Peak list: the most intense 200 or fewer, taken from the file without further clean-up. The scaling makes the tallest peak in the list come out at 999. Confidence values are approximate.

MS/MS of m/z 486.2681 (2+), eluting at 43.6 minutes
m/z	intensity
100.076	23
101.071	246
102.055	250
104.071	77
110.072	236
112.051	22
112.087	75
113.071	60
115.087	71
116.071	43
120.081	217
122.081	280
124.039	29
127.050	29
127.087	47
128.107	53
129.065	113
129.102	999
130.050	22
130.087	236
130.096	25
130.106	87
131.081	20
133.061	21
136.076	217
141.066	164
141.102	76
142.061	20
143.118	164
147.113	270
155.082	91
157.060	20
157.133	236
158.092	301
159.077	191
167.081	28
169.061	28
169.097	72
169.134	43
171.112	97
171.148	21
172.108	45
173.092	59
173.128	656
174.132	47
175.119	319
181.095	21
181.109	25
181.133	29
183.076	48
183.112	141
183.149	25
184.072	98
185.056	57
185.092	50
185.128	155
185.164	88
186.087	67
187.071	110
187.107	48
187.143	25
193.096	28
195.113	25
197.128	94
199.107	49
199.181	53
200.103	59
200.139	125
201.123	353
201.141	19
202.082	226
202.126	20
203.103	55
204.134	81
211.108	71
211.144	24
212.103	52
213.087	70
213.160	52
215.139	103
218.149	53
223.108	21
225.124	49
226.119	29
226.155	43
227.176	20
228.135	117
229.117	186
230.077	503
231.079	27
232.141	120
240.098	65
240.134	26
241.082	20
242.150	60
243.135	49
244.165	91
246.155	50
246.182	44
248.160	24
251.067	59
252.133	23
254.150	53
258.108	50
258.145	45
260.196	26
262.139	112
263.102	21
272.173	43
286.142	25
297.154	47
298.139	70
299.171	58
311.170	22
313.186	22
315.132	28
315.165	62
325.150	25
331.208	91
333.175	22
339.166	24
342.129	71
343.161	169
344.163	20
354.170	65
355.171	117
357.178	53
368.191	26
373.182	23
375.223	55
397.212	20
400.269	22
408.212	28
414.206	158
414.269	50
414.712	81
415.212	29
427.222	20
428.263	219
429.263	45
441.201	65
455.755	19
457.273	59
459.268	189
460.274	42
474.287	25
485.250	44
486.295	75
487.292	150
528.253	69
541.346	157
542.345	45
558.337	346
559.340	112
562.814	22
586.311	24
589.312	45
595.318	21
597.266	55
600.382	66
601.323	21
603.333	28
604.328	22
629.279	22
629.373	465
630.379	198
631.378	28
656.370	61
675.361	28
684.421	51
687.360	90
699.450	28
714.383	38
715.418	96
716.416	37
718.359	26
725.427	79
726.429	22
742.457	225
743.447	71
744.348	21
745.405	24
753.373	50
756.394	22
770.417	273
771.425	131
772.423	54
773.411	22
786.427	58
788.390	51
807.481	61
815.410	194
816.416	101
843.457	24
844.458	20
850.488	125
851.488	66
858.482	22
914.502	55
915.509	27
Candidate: (+57.02)-GDLAVQVGR
Confidence: very likely, 85%
PTMs: carbamidomethylation on the N-terminus
Theoretical neutral mass: 970.5196 Da
Precursor error: +2.1 ppm
Intensity explained: 23%
Cleavages seen: 7 of 8
Source protein: nucleoside-diphosphate kinase (D9Q98_003728, A0A9D4TT98)
Position in protein: 142-150
Precursor neutral mass: 970.522 Da
Residues the ladder does not order: G1-D2
Assigned peaks:
101.071: Imm-Q
112.087: Imm-R-NH3
158.092: y1-NH3
175.119: y1
202.082: a2
230.077: b2
231.079: b2 M+1
232.141: y2
299.171: internal AVQ
315.165: a3
325.150: b3-H2O
331.208: y3
343.161: b3
344.163: b3 M+1
459.268: y4
460.274: y4 M+1
558.337: y5
559.340: y5 M+1
629.373: y6
630.379: y6 M+1
631.378: y6 M+2
725.427: y7-NH3
726.429: y7-NH3 M+1
742.457: y7

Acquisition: Sample source (organism): Chlorella vulgaris. Sample details: material: whole cells; treatment: spark discharge; extract: pellet; time: directly processed. Digest: trypsin. Acquired on Q Exactive with HCD.